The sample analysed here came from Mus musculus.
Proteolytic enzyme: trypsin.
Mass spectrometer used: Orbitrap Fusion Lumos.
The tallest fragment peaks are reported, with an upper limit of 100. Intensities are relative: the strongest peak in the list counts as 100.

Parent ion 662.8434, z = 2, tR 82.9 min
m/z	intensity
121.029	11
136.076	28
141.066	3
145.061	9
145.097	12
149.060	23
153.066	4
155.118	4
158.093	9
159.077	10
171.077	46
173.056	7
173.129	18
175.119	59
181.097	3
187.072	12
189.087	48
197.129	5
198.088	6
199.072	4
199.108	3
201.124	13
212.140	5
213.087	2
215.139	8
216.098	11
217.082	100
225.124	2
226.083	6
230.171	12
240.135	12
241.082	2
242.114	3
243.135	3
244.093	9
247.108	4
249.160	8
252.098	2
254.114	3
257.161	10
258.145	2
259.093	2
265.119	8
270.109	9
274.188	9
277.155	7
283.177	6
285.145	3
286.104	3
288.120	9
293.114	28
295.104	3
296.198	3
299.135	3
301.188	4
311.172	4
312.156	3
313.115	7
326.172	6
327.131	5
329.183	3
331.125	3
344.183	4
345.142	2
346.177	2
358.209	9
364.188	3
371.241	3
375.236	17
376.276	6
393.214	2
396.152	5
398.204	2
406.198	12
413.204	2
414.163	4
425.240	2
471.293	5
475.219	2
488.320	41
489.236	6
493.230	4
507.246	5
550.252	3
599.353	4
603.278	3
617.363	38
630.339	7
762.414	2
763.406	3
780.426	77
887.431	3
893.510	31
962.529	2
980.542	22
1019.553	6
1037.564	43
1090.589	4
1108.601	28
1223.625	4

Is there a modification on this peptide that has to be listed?
The answer is no.

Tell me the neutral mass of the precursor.
Take the m/z, subtract 1.00728, multiply what remains by 2, and you get 1323.672 Da.

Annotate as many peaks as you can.
175.119 = y1 +R, 274.188 = y2 +V, 375.236 = y3 +T, 488.320 = y4 +L, 617.363 = y5 +E, 780.426 = y6 +Y, 893.510 = y7 +L, 980.542 = y8 +S, 1037.564 = y9 +G, 1108.601 = y10 +A, 1223.625 = y11 +D, 217.082 = b2 +TD, 288.120 = b3 +A, 345.142 = b4 +G, 158.093 = y1-NH3, 257.161 = y2-NH3, 358.209 = y3-NH3, 471.293 = y4-NH3, 599.353 = y5-H2O, 762.414 = y6-H2O, 763.406 = y6-NH3, 962.529 = y8-H2O, 1019.553 = y9-H2O, 1090.589 = y10-H2O, 199.072 = b2-H2O, 270.109 = b3-H2O, 327.131 = b4-H2O, 414.163 = b5-H2O, 189.087 = a2, 145.061 = int(GS), 159.077 = int(DA-CO), 173.129 = int(SL-CO), 187.072 = int(DA), 197.129 = int(LT-H2O), 198.088 = int(AGS-H2O), 201.124 = int(SL), 215.139 = int(LT), 216.098 = int(AGS), 225.124 = int(EL-H2O), 240.135 = int(GSL-H2O), 243.135 = int(EL), 244.093 = int(DAG), 249.160 = int(LY-CO), 258.145 = int(GSL), 265.119 = int(YE-CO), 277.155 = int(LY), 293.114 = int(YE), 326.172 = int(ELT-H2O), 329.183 = int(AGSL), 331.125 = int(DAGS), 344.183 = int(ELT), 346.177 = int(SLY-H2O), 364.188 = int(SLY), 406.198 = int(LYE), 493.230 = int(SLYE), 507.246 = int(YELT), 136.076 = immonium Y

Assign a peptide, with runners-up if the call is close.
TDAGSLYELTVR, 99%

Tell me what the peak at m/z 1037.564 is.
m/z 1037.564 is y9: the last 9 residues (GSLYELTVR), charge 1+.

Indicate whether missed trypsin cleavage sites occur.
Zero missed sites.